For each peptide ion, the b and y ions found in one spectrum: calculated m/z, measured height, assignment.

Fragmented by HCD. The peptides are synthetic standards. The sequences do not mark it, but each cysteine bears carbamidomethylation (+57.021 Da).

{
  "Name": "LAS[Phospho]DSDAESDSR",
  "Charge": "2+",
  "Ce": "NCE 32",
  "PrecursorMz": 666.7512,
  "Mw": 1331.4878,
  "peak_list": [[1219.411,0.03,"y11"],[1148.374,0.21,"y10"],[981.376,0.28,"y9"],[866.349,0.64,"y8"],[779.317,0.54,"y7"],[664.290,0.72,"y6"],[593.253,0.56,"y5"],[467.154,0.02,"b4"],[464.210,0.54,"y4"],[377.178,0.10,"y3"],[352.127,0.10,"b3"],[262.151,1.00,"y2"],[185.128,0.34,"b2"],[175.119,0.08,"y1"]]
}

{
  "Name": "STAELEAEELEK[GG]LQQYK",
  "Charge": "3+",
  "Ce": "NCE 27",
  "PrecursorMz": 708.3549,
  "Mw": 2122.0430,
  "peak_list": [[1492.764,0.09,"y11"],[1421.727,0.15,"y10"],[1292.684,0.27,"y9"],[1163.642,0.27,"y8"],[1050.558,0.47,"y7"],[967.989,1.00,"y15++"],[932.470,0.49,"y14++"],[921.515,0.50,"y6"],[867.949,0.85,"y13++"],[811.407,0.66,"y12++"],[746.886,0.38,"y11++"],[711.367,0.15,"y10++"],[679.377,0.55,"y5"],[646.846,0.08,"y9++"],[631.293,0.09,"b6"],[582.325,0.08,"y8++"],[566.293,0.47,"y4"],[525.783,0.05,"y7++"],[502.251,0.08,"b5"],[461.261,0.10,"y6++"],[438.235,0.29,"y3"],[389.167,0.29,"b4"],[310.176,0.36,"y2"],[260.124,0.12,"b3"],[189.087,0.80,"b2"],[147.113,0.21,"y1"]]
}

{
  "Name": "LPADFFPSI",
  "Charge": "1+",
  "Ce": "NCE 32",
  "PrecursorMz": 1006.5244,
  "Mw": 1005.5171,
  "peak_list": [[893.440,0.10,"y8"],[691.345,0.74,"b6"],[544.277,0.71,"b5"],[463.255,0.44,"y4"],[397.208,0.60,"b4"],[316.187,1.00,"y3"],[282.181,0.09,"b3"],[219.134,0.15,"y2"],[211.144,0.16,"b2"]]
}